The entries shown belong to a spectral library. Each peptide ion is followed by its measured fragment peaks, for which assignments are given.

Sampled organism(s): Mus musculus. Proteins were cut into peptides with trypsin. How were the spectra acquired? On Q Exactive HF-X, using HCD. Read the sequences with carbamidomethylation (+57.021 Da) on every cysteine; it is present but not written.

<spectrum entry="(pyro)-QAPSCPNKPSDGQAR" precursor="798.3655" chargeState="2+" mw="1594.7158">
<MZ>129.102 133.043 138.055 175.120 184.108 202.118 204.086 212.103 212.948 217.093 217.111 246.073 246.156 280.128 299.118 303.912 303.958 317.128 323.170 324.268 327.113 340.198 345.123 366.178 367.160 384.187 431.236 439.331 509.181 527.189 535.274 556.214 606.783 615.291 626.025 684.315 698.818 707.331 730.348 781.350 789.359 789.854 855.062 858.445 859.427 972.496 976.548 993.494 994.475 1052.521 1069.538 1165.489 1166.509 1261.126</MZ>
<abundance>3 5 4 11 4 5 6 7 3 6 5 3 6 7 5 15 8 9 9 4 11 38 7 10 7 12 44 3 10 8 31 6 4 12 3 10 6 36 100 4 11 18 3 15 4 7 3 7 5 6 49 16 8 3</abundance>
<label>"" "immonium C(cam)" "" "y(1)" "internal PN-CO" "" "" "internal PN" "" "" "" "" "y(2)" "b(3)" "" "" "" "" "" "" "internal PSC-H2O" "internal PNK" "internal PSC" "" "b(4)" "" "y(4)" "" "b(5)-H2O" "b(5)" "y(10)++" "internal PSCPN" "y(11)-NH3++" "y(11)++" "" "internal PSCPNK" "y(13)-NH3++" "y(13)++" "y(7)" "" "prec-H2O++" "prec-NH3++" "" "y(8)" "" "y(9)" "" "" "" "y(10)-NH3" "y(10)" "b(11)" "" ""</label>
</spectrum>
Estimated probability: 0.99